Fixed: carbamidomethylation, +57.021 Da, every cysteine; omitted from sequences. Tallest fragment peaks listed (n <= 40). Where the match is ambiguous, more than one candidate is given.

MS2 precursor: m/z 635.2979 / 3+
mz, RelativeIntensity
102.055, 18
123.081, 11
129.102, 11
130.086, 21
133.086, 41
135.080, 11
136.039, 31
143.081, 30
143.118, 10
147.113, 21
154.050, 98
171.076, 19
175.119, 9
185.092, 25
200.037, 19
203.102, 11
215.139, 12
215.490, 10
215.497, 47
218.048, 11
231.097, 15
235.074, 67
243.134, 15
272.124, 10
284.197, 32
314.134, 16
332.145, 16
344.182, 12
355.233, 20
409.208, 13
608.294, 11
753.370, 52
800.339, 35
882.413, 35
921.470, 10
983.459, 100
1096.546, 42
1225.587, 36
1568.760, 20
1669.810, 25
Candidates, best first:
* SM[Oxidation]TTELEITEGMRFDK: 0.99
Monoisotopic mass: 1902.8703 Da
Error: +0.8 ppm
Intensity explained: 58%
Bond coverage: 9 of 15
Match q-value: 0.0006
Source protein: Chaperonin GroEL 1 (groEL1, Q05972)
Position in protein: 181-196
Taxon: Synechocystis sp.
Observed mass: 1902.872 Da
Order taken from the database: S1-M2, T4-L6, G11-R13, F14-D15
Marked peaks:
| m/z | ion |
|---|---|
| 102.055 | Imm-E |
| 129.102 | y1-H2O |
| 130.086 | y1-NH3 |
| 147.113 | y1 |
| 171.076 | b2-CH4SO |
| 185.092 | TT-H2O internal |
| 203.102 | TT internal |
| 215.139 | IT internal |
| 231.097 | TE internal |
| 235.074 | b2 |
| 243.134 | EL internal |
| 272.124 | b3-CH4SO |
| 314.134 | TTE-H2O internal |
| 332.145 | TTE internal |
| 344.182 | TEL internal |
| 409.208 | y3 |
| 753.370 | y6 |
| 882.413 | y7 |
| 983.459 | y8 |
| 1096.546 | y9 |
| 1225.587 | y10 |
| 1568.760 | y13 |
| 1669.810 | y14 |

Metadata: Sample: Synechocystis sp. PCC 6803. Conditions of this sample: strain: PCC 6803; material: cells; genotype: wild type with plasmid pVZ322S expressing Slr1079-3xFLAG; treatment: bait: Slr1079-3xFLAG; time: 24 h after rhamnose induction; medium: CD medium (high-density cultivation); extract: anti-FLAG co-immunoprecipitation eluate. Digested with trypsin. Instrument: Q Exactive HF. Multiply charged fragments may be listed at their singly charged m/z, since the data were charge-deconvoluted.